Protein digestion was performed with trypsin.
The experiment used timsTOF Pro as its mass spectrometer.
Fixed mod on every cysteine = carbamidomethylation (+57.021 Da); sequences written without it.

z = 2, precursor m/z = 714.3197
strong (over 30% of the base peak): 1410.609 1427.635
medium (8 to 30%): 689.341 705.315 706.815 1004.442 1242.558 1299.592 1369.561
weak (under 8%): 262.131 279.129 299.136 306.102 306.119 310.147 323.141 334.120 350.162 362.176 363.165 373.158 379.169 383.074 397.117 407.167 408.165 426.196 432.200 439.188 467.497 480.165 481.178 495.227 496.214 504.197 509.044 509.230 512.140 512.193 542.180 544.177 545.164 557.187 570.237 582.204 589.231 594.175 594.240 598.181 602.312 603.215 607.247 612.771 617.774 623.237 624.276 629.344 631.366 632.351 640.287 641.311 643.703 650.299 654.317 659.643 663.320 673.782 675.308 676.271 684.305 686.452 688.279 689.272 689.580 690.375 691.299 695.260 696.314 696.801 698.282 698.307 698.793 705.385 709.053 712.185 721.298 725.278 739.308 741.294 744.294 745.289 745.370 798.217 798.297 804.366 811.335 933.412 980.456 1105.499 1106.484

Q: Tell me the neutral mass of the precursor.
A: Multiplying (m/z − 1.00728) by 2 gives a neutral mass of 1426.625 Da.

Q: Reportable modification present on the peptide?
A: No modifications to list.

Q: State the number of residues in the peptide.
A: Peptide length = 13 residues.

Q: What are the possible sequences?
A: QGHTAEDSPGLCR, probability 99%

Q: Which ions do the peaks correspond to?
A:
306.12	b3-NH3
323.14	b3
407.17	b4-NH3
495.23	b5
602.31	y5
607.25	b6-NH3
612.77	y11-H2O^2
624.28	b6
650.30	y12^2
689.34	y6
705.32	precursor-H2O^2
721.30	b7-H2O
739.31	b7
804.37	y7
933.41	y8
1004.44	y9
1105.50	y10
1242.56	y11
1299.59	y12
1427.64	precursor